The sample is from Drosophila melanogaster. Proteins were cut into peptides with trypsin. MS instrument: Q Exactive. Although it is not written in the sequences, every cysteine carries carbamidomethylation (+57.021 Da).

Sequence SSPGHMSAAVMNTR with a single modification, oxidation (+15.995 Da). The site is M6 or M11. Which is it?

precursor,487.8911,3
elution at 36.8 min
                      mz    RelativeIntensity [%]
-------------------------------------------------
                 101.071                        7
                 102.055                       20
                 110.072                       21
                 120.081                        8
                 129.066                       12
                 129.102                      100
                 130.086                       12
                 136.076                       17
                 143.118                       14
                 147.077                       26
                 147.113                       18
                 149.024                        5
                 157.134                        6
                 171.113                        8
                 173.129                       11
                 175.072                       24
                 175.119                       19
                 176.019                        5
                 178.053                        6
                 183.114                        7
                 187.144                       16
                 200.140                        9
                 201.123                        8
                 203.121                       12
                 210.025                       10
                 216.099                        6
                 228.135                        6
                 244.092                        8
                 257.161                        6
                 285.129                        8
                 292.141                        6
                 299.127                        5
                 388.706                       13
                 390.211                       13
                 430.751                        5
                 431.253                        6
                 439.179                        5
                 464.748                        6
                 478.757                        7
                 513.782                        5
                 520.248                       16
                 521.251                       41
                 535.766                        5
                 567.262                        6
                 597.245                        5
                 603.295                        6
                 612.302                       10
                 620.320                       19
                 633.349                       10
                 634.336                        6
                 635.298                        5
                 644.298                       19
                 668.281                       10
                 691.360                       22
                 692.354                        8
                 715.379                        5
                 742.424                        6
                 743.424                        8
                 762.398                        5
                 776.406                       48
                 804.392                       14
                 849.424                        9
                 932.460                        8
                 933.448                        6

With the modification at M6, the peptide reads SSPGHM(ox)SAAVMNTR. The signal assigned to y4 at 521.251, y5 at 620.320 and y6 at 691.360 is compatible with M6 and not with M11.

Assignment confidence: 0.95
Identified fragments: 521.251 (y4); 147.077 (a2); 175.072 (b2); 691.360 (y6); 110.072 (Imm-H); 644.298 (y12^2+); 620.320 (y5); 175.119 (y1); 390.211 (y3); 612.302 (y12-CH4SO^2+); 849.424 (y8); 932.460 (y9-CH4SO); 603.295 (y5-NH3); 292.141 (internal-PGH); 567.262 (y10^2+); 439.179 (internal-PGHM(ox)); 597.245 (internal-PGHM(ox)SA); 762.398 (y7); 635.298 (y12-H2O^2+)